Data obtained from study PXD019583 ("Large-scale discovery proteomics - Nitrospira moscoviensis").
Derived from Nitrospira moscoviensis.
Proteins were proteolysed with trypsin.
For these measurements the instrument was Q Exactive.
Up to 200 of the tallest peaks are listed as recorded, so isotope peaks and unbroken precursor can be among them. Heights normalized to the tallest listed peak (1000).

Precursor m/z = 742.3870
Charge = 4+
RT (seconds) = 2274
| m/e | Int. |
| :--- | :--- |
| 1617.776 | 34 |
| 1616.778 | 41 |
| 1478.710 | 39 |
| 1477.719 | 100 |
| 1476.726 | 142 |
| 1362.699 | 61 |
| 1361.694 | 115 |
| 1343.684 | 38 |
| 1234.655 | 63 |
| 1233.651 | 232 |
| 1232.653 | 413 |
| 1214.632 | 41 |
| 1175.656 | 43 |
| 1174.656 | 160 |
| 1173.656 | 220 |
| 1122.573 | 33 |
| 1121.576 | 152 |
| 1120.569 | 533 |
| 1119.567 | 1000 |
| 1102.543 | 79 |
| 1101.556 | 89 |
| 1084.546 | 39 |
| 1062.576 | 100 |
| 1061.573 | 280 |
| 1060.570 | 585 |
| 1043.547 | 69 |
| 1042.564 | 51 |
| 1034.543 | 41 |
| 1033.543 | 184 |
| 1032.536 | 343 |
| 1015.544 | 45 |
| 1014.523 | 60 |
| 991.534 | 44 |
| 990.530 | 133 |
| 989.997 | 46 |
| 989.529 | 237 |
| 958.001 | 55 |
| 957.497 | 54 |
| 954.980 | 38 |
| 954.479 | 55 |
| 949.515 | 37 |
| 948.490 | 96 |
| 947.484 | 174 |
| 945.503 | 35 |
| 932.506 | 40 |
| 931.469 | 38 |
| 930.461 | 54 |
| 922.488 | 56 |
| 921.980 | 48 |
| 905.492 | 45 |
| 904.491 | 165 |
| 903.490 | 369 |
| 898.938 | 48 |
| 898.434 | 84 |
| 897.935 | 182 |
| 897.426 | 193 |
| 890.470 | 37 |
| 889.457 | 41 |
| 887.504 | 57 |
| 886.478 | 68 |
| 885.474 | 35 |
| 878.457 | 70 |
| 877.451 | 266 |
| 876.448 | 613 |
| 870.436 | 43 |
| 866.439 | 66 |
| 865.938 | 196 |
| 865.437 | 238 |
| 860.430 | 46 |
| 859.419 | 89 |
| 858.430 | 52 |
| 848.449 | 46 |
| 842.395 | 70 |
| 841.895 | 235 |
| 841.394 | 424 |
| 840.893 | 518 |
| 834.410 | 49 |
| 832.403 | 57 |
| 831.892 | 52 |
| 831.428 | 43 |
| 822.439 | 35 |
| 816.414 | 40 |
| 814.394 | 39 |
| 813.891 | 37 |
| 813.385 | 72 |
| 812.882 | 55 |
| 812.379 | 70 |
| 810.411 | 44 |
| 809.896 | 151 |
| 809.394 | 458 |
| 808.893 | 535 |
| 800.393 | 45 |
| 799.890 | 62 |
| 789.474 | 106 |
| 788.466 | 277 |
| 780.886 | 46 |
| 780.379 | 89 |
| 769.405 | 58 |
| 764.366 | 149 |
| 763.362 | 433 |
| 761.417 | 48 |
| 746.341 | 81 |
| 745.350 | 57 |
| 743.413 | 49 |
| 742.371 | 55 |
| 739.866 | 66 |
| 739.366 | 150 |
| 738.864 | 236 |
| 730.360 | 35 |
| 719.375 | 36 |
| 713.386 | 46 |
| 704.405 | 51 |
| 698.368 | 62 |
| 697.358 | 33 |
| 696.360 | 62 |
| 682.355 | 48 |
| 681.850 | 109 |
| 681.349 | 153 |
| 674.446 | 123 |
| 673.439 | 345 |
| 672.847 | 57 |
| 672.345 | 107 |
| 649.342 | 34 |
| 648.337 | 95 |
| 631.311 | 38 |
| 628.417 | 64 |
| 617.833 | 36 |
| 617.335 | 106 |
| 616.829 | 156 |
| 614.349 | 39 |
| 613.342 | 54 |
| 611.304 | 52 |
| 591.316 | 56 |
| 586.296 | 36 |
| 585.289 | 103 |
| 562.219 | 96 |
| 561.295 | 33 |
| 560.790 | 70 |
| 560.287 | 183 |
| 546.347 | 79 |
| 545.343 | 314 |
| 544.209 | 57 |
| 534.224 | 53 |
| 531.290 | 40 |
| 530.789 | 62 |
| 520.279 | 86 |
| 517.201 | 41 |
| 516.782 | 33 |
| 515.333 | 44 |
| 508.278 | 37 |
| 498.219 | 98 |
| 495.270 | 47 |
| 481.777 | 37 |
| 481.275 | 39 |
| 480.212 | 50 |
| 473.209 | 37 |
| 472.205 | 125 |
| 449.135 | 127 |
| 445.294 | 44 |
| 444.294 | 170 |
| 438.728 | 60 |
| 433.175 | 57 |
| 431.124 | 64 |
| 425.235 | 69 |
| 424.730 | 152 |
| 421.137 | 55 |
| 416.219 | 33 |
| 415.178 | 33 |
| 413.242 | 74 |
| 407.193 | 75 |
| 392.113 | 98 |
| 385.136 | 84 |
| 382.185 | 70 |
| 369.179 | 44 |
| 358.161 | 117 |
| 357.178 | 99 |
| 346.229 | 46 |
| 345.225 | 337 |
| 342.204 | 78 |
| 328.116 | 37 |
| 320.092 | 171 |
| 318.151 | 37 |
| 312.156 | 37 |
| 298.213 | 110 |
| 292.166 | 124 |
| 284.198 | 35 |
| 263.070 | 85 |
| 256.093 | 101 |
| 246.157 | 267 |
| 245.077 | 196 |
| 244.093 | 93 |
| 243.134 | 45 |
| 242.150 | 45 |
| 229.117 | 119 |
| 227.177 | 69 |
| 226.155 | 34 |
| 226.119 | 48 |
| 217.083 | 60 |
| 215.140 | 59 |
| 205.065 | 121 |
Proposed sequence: YKDLQDIIAILGM(ox)DELSEDDKTVVAR (confidence 0.99)
PTMs: oxidation on M13; Monoisotopic mass: 2965.4954 Da; Intensity explained: 83%; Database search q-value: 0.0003; Protein: ATP synthase subunit beta (atpD, A0A0K2G7Z8); Stretches of unproven order: Y1-K2, A25-R26
Assignments:
m/z 246.157: y2 +AR
m/z 345.225: y3 +V
m/z 444.294: y4 +V
m/z 545.343: y5 +T
m/z 673.439: y6 +K
m/z 788.466: y7 +D
m/z 903.490: y8 +D
m/z 1032.536: y9 +E
m/z 1119.567: y10 +S
m/z 560.287: y10 2+
m/z 1232.653: y11 +L
m/z 616.829: y11 2+
m/z 1361.694: y12 +E
m/z 681.349: y12 2+
m/z 1476.726: y13 +D
m/z 738.864: y13 2+
m/z 812.379: y14 2+ +M(ox)
m/z 840.893: y15 2+ +G
m/z 897.426: y16 2+ +L
m/z 816.414: y22 3+
m/z 292.166: b2 +YK
m/z 407.193: b3 +D
m/z 520.279: b4 +L
m/z 648.337: b5 +Q
m/z 763.362: b6 +D
m/z 382.185: b6 2+
m/z 876.448: b7 +I
m/z 438.728: b7 2+
m/z 989.529: b8 +I
m/z 495.270: b8 2+
m/z 1060.570: b9 +A
m/z 530.789: b9 2+
m/z 1173.656: b10 +I
m/z 885.474: y8-H2O
m/z 1014.523: y9-H2O
m/z 1101.556: y10-H2O
m/z 1102.543: y10-NH3
m/z 1214.632: y11-H2O
m/z 1343.684: y12-H2O
m/z 672.345: y12-H2O 2+
m/z 780.379: y14-CH4SO 2+
m/z 1616.778: y15-CH4SO
m/z 808.893: y15-CH4SO 2+
m/z 831.892: y15-H2O 2+
m/z 865.437: y16-CH4SO 2+
m/z 631.311: b5-NH3
m/z 745.350: b6-H2O
m/z 746.341: b6-NH3
m/z 858.430: b7-H2O
m/z 859.419: b7-NH3
m/z 1042.564: b9-H2O
m/z 1043.547: b9-NH3
m/z 848.449: a7
m/z 205.065: int GM(ox)
m/z 215.140: int EL-CO
m/z 217.083: int SE
m/z 227.177: int II
m/z 229.117: int DL
m/z 242.150: int LQ
m/z 243.134: int EL
m/z 244.093: int QD
m/z 245.077: int DE
m/z 263.070: int M(ox)D
m/z 284.198: int ILG
m/z 298.213: int IIA
m/z 318.151: int LGM(ox)
m/z 320.092: int GM(ox)D
m/z 342.204: int DII
m/z 357.178: int DLQ
m/z 358.161: int DEL
m/z 392.113: int M(ox)DE
m/z 413.242: int DIIA
m/z 433.175: int LGM(ox)D
m/z 449.135: int GM(ox)DE
m/z 472.205: int DLQD
m/z 346.229: y3 13C
m/z 445.294: y4 13C
m/z 473.209: int DLQD 13C
m/z 531.290: b9 2+ 13C
m/z 546.347: y5 13C
m/z 560.790: y10 2+ 13C
m/z 561.295: y10 2+ 13C2
m/z 617.335: y11 2+ 13C
m/z 617.833: y11 2+ 13C2
m/z 649.342: b5 13C
m/z 672.847: y12-H2O 2+ 13C
m/z 674.446: y6 13C
m/z 681.850: y12 2+ 13C
m/z 682.355: y12 2+ 13C2
m/z 739.366: y13 2+ 13C
m/z 739.866: y13 2+ 13C2
m/z 764.366: b6 13C
m/z 780.886: y14-CH4SO 2+ 13C
m/z 789.474: y7 13C
m/z 809.394: y15-CH4SO 2+ 13C
m/z 809.896: y15-CH4SO 2+ 13C2
m/z 812.882: y14 2+ 13C
m/z 813.385: y14 2+ 13C2
m/z 813.891: y14 2+ 13C3
m/z 841.394: y15 2+ 13C
m/z 841.895: y15 2+ 13C2
m/z 842.395: y15 2+ 13C3
m/z 860.430: b7-NH3 13C
m/z 865.938: y16-CH4SO 2+ 13C
m/z 866.439: y16-CH4SO 2+ 13C2
m/z 877.451: b7 13C
m/z 878.457: b7 13C2
m/z 897.935: y16 2+ 13C
m/z 898.434: y16 2+ 13C2
m/z 898.938: y16 2+ 13C3
m/z 904.491: y8 13C
m/z 905.492: y8 13C2
m/z 990.530: b8 13C
m/z 991.534: b8 13C2
m/z 1033.543: y9 13C
m/z 1034.543: y9 13C2
m/z 1061.573: b9 13C
m/z 1062.576: b9 13C2
m/z 1120.569: y10 13C
m/z 1121.576: y10 13C2
m/z 1122.573: y10 13C3
m/z 1174.656: b10 13C
m/z 1175.656: b10 13C2
m/z 1233.651: y11 13C
m/z 1234.655: y11 13C2
m/z 1362.699: y12 13C
m/z 1477.719: y13 13C
m/z 1478.710: y13 13C2
m/z 1617.776: y15-CH4SO 13C